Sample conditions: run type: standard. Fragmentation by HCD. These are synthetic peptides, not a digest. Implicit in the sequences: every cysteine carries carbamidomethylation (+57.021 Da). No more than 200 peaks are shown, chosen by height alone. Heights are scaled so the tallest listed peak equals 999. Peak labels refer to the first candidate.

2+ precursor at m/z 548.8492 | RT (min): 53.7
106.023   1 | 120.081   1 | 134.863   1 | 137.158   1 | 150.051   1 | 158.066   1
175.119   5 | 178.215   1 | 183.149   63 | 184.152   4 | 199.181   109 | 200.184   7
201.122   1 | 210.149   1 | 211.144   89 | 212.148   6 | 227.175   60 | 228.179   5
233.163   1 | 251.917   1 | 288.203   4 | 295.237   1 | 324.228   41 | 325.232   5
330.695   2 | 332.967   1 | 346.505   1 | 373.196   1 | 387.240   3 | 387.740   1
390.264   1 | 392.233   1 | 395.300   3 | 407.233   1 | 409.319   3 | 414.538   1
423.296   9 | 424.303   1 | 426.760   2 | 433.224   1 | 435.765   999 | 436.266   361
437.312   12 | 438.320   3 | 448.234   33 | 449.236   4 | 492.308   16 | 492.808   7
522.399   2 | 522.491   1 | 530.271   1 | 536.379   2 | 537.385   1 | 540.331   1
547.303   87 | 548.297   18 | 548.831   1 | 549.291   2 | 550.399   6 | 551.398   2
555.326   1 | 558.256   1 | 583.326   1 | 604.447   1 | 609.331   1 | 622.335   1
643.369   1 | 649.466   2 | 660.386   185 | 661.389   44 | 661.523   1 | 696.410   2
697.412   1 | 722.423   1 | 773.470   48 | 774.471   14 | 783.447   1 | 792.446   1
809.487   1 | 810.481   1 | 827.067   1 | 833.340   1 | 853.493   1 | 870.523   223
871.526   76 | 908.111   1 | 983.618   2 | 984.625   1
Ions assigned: 175.12 [y1 +R], 288.20 [y2 +L], 448.23 [y3 +C], 660.39 [y5 +LV], 330.70 [y5(2+)], 773.47 [y6 +L], 387.24 [y6(2+)], 870.52 [y7 +P], 435.77 [y7(2+)], 492.31 [y8(2+) +L], 227.18 [b2 +LL], 324.23 [b3 +P], 437.31 [b4 +L], 649.47 [b6 +LV], 530.27 [y4-NH3], 853.49 [y7-NH3], 199.18 [a2], 409.32 [a4], 540.33 [parent-NH3(2+)], 183.15 [int LP-CO], 211.14 [int LP], 423.30 [int PLLV], 583.33 [int PLLVC], 696.41 [int PLLVCL], 184.15 [int LP-CO+i], 200.18 [a2+i], 212.15 [int LP+i], 228.18 [b2+i], 325.23 [b3+i], 387.74 [y6(2+)+i], 424.30 [int PLLV+i], 436.27 [y7(2+)+i], 438.32 [b4+i], 449.24 [y3+i], 492.81 [y8(2+)+i], 661.39 [y5+i], 697.41 [int PLLVCL+i], 774.47 [y6+i], 871.53 [y7+i]
Possible identities: {"LLPLLVCLR": "firm"}
Chemical formula: C51H93N13O11S
Neutral mass: 1095.684 Da
Residues the ladder does not order: L5-V6